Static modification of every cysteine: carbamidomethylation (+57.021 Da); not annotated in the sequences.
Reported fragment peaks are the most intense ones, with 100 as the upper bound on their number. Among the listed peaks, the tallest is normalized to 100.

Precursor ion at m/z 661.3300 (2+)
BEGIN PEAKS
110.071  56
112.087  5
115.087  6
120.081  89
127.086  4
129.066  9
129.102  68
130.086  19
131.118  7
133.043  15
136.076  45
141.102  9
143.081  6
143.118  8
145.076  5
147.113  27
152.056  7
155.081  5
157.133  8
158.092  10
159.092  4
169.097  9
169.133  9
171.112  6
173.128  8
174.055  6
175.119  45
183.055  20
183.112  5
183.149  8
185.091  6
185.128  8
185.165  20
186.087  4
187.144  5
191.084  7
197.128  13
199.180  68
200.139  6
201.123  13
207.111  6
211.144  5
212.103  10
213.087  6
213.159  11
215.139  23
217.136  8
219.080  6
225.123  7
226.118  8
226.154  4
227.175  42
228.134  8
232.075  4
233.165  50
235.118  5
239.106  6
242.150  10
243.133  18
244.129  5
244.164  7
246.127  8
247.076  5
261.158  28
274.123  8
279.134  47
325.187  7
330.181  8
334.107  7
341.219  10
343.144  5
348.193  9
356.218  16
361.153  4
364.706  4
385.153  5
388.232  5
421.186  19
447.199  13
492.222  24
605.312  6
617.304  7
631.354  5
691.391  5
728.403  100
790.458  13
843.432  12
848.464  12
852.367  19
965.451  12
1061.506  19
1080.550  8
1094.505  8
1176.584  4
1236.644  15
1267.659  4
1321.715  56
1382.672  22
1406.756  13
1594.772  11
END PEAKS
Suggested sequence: FLSMDPGSVAAAR (high)
Precursor error: -3.2 ppm
Bond coverage: 7 of 12
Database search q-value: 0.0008
Order not shown by the fragments: F1-L2, G7-V9
Annotated peaks:
imm(R-NH3): 112.09
imm(F): 120.08
y_1-NH3: 158.09
y_1: 175.12
int(GSV-H2O): 226.12
a_2: 233.17
int(VAA): 242.15
int(GSV): 244.13
b_2: 261.16
b_3-H2O: 330.18
int(SMD): 334.11
b_3: 348.19
y_8++: 364.71
y_4: 388.23
y_7: 631.35
y_8: 728.40
y_9: 843.43
y_11: 1061.51

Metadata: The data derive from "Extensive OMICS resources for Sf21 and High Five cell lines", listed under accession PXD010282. Organisms in this study: Spodoptera frugiperda and Trichoplusia ni. The sample: strain: Sf21; material: cells; extract: tryptic peptides, high pH reversed-phase prefractionated; method: MaxQuant Andromeda peak list, HCD FTMS. Proteolysis was carried out with trypsin. Where isotope peaks gave a fragment's charge, it was converted to its singly charged m/z.